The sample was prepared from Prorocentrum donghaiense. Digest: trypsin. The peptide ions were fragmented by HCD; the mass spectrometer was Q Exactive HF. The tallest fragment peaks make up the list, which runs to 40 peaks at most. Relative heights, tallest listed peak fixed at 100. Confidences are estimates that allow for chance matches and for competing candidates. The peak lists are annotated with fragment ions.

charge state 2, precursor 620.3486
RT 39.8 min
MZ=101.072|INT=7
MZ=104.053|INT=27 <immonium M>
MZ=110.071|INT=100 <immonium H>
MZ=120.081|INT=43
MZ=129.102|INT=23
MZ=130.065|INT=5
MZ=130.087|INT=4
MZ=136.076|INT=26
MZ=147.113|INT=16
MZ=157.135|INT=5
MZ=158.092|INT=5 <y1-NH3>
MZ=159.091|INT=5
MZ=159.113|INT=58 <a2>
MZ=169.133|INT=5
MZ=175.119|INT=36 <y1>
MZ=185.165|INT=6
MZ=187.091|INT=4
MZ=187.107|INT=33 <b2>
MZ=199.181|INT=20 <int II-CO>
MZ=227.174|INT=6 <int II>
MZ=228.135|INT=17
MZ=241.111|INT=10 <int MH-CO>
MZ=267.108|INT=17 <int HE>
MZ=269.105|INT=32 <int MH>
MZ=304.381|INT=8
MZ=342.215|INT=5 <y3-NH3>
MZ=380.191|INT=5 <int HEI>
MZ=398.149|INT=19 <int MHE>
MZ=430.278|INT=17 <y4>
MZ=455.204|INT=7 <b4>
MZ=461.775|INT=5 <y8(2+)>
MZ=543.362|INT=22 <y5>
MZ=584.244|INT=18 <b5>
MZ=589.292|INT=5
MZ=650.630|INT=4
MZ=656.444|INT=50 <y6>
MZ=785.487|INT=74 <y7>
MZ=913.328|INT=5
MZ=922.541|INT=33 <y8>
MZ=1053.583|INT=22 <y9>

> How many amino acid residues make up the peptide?
A total of 11 residues.

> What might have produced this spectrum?
1. SVMHEIIALAR - confident

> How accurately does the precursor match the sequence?
The calculated value is m/z 620.3475, and the resulting error is +1.7 ppm.

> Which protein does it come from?
2-dehydropantoate 2-reductase (PCOR1329_LOCUS125, A0ABN9P6B1, Prorocentrum cordatum), residues 260 to 270.

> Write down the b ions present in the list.
b2, b4 and b5.

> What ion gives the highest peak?
For m/z 110.071, the assignment is immonium H: the immonium ion of histidine.